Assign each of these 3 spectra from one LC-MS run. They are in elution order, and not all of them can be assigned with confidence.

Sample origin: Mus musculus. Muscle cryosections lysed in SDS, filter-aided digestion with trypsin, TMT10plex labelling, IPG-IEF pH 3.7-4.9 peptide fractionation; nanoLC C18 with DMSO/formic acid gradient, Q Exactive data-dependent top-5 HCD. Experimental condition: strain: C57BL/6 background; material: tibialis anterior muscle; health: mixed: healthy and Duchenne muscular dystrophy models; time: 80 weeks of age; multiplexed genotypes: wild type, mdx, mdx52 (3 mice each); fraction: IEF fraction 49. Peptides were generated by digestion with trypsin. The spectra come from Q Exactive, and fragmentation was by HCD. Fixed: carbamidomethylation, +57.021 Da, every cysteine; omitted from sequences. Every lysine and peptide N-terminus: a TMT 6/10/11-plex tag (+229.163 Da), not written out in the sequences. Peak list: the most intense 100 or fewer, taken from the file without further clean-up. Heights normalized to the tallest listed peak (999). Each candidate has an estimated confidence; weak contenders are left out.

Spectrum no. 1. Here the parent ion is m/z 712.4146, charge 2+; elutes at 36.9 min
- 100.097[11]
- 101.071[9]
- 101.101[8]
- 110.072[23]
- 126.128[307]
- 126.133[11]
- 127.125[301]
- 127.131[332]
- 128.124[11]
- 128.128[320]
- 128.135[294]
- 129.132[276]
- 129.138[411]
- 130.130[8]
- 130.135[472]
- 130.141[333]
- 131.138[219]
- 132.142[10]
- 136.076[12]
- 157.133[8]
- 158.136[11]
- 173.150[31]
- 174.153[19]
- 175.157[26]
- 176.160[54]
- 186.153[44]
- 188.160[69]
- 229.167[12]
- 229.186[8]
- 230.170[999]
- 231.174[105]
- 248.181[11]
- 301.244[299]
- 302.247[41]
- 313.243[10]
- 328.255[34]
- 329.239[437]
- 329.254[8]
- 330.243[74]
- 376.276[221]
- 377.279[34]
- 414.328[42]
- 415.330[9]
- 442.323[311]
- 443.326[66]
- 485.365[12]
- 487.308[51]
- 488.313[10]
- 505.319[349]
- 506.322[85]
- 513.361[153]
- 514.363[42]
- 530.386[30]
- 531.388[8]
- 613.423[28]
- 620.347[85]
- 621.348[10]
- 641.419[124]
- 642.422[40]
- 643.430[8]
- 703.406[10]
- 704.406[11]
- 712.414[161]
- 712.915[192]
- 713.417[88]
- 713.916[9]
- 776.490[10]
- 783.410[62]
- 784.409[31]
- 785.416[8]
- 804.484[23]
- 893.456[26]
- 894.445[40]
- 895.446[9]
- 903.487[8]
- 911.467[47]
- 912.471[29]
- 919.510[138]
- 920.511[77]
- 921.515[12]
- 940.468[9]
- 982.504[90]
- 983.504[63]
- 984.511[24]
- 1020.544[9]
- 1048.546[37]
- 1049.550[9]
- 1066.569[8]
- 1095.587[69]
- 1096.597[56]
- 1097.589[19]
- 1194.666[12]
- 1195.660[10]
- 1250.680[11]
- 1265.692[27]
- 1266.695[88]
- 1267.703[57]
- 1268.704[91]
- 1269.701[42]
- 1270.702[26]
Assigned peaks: 376.276 -> y1 | 505.319 -> y2 | 620.347 -> y3 | 783.410 -> y4 | 911.467 -> y5 | 982.504 -> y6 | 1095.587 -> y7 | 329.239 -> b1 | 442.323 -> b2 | 513.361 -> b3 | 641.419 -> b4 | 804.484 -> b5 | 919.510 -> b6 | 1048.546 -> b7 | 487.308 -> y2-H2O | 893.456 -> y5-H2O | 894.445 -> y5-NH3 | 301.244 -> a1 | 414.328 -> a2 | 485.365 -> a3 | 613.423 -> a4 | 776.490 -> a5 | 703.406 -> precursor-H2O^2 | 712.414 -> precursor^2 | 101.071 -> imm. Q | 136.076 -> imm. Y | 230.170 -> cleaved tag | 126.128 -> reporter | 126.133 -> reporter | 127.125 -> reporter | 127.131 -> reporter | 128.124 -> reporter | 128.128 -> reporter | 128.135 -> reporter | 129.132 -> reporter | 129.138 -> reporter | 130.130 -> reporter | 130.135 -> reporter | 130.141 -> reporter | 131.138 -> reporter | 132.142 -> reporter isotope | 231.174 -> cleaved tag isotope | 302.247 -> a1 isotope | 330.243 -> b1 isotope | 377.279 -> y1 isotope | 415.330 -> a2 isotope | 443.326 -> b2 isotope | 488.313 -> y2-H2O isotope | 506.322 -> y2 isotope | 514.363 -> b3 isotope | 621.348 -> y3 isotope | 642.422 -> b4 isotope | 643.430 -> b4 2nd isotope | 712.915 -> precursor^2 isotope | 713.417 -> precursor^2 2nd isotope | 713.916 -> precursor^2 3rd isotope | 784.409 -> y4 isotope | 785.416 -> y4 2nd isotope | 895.446 -> y5-NH3 isotope | 912.471 -> y5 isotope | 920.511 -> b6 isotope | 921.515 -> b6 2nd isotope | 983.504 -> y6 isotope | 984.511 -> y6 2nd isotope | 1049.550 -> b7 isotope | 1096.597 -> y7 isotope
Suggested sequence: VLAQYDEK
How sure: secure
Alternatives: n/a
Share of listed intensity explained: 91% | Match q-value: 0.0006 | Protein match: Cardiomyopathy-associated protein 5 (Cmya5, Q70KF4) | Residues: 3269-3276 | Protein's organism: Mus musculus | Precursor neutral mass: 1422.815 Da

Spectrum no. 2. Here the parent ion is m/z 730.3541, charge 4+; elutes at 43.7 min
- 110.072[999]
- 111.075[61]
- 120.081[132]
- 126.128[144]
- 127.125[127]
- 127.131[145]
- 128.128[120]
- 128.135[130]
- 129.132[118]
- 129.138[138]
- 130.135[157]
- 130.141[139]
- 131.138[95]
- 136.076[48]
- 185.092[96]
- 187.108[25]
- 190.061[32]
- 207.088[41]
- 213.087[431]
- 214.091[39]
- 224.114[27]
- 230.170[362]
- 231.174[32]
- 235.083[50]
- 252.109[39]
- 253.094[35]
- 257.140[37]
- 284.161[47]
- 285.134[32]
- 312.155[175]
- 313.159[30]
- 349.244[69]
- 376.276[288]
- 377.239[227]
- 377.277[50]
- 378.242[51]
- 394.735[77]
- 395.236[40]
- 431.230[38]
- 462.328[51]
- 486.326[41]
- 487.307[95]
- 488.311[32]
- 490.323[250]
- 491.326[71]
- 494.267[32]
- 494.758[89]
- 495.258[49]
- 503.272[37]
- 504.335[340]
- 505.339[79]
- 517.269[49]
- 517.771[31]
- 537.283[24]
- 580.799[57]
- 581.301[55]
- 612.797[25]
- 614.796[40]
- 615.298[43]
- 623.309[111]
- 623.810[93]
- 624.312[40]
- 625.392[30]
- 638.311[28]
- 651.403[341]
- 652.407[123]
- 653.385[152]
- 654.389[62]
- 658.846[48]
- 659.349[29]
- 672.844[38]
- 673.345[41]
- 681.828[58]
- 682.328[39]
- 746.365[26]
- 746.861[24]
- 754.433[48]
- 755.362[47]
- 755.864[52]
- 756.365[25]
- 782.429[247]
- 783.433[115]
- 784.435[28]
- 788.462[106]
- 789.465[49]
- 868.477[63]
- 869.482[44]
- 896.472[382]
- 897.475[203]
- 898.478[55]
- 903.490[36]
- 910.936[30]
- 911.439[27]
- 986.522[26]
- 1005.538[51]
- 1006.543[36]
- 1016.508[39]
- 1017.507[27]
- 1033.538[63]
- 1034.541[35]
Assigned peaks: no ion series assigned
Suggested sequence: no reliable match
Precursor neutral mass: 2917.387 Da

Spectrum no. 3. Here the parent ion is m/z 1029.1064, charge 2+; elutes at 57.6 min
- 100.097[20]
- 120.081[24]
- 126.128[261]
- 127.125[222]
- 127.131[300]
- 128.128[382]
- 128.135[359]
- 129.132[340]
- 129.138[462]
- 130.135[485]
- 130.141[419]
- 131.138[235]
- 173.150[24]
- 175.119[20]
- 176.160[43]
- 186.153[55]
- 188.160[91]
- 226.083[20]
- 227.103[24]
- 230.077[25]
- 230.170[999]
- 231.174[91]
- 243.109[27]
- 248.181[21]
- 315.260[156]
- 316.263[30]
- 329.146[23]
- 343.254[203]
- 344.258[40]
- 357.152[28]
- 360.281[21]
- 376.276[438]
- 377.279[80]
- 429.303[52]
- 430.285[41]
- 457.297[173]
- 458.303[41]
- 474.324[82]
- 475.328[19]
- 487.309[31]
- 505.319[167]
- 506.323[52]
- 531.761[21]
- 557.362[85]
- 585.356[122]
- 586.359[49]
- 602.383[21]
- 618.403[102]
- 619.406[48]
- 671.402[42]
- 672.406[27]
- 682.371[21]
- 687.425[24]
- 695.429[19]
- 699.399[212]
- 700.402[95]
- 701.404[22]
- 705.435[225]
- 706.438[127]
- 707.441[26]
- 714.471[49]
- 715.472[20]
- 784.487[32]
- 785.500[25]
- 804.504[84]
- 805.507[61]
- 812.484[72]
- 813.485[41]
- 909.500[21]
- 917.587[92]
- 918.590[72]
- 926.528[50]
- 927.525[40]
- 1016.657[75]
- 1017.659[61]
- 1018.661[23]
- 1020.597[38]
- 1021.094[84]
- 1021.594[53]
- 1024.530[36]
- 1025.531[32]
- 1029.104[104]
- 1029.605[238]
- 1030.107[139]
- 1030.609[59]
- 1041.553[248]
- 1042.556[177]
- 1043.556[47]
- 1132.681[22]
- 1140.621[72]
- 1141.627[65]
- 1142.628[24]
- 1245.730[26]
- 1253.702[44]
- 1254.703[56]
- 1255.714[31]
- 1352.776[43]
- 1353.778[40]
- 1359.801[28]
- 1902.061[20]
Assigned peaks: 376.276 -> y1 | 505.319 -> y2 | 618.403 -> y3 | 705.435 -> y4 | 804.504 -> y5 | 917.587 -> y6 | 1016.657 -> y7 | 1245.730 -> y9 | 343.254 -> b1 | 457.297 -> b2 | 585.356 -> b3 | 699.399 -> b4 | 812.484 -> b5 | 926.528 -> b6 | 1041.553 -> b7 | 1140.621 -> b8 | 1253.702 -> b9 | 1352.776 -> b10 | 487.309 -> y2-H2O | 687.425 -> y4-H2O | 671.402 -> y10-NH3^2 | 682.371 -> b4-NH3 | 909.500 -> b6-NH3 | 1024.530 -> b7-NH3 | 315.260 -> a1 | 429.303 -> a2 | 557.362 -> a3 | 784.487 -> a5 | 1020.597 -> precursor-NH3^2 | 1029.104 -> precursor^2 | 230.077 -> int. ND | 243.109 -> int. NQ | 329.146 -> int. NDV | 357.152 -> int. NQN | 230.170 -> cleaved tag | 126.128 -> reporter | 127.125 -> reporter | 127.131 -> reporter | 128.128 -> reporter | 128.135 -> reporter | 129.132 -> reporter | 129.138 -> reporter | 130.135 -> reporter | 130.141 -> reporter | 131.138 -> reporter | 231.174 -> cleaved tag isotope | 316.263 -> a1 isotope | 344.258 -> b1 isotope | 377.279 -> y1 isotope | 458.303 -> b2 isotope | 506.323 -> y2 isotope | 586.359 -> b3 isotope | 619.406 -> y3 isotope | 700.402 -> b4 isotope | 701.404 -> b4 2nd isotope | 706.438 -> y4 isotope | 707.441 -> y4 2nd isotope | 805.507 -> y5 isotope | 813.485 -> b5 isotope | 918.590 -> y6 isotope | 927.525 -> b6 isotope | 1017.659 -> y7 isotope | 1018.661 -> y7 2nd isotope | 1021.094 -> precursor-NH3^2 isotope | 1021.594 -> precursor-NH3^2 2nd isotope | 1025.531 -> b7-NH3 isotope | 1029.605 -> precursor^2 isotope | 1030.107 -> precursor^2 2nd isotope | 1030.609 -> precursor^2 3rd isotope | 1042.556 -> b7 isotope | 1043.556 -> b7 2nd isotope | 1141.627 -> b8 isotope | 1142.628 -> b8 2nd isotope | 1254.703 -> b9 isotope | 1255.714 -> b9 2nd isotope | 1353.778 -> b10 isotope
Suggested sequence: LNQNLNDVLVSLEK
How sure: secure
Alternatives: n/a
Share of listed intensity explained: 93% | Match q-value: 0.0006 | Protein match: Myc box-dependent-interacting protein 1 (Bin1, O08539) | Residues: 259-272 | Protein's organism: Mus musculus | Precursor neutral mass: 2056.198 Da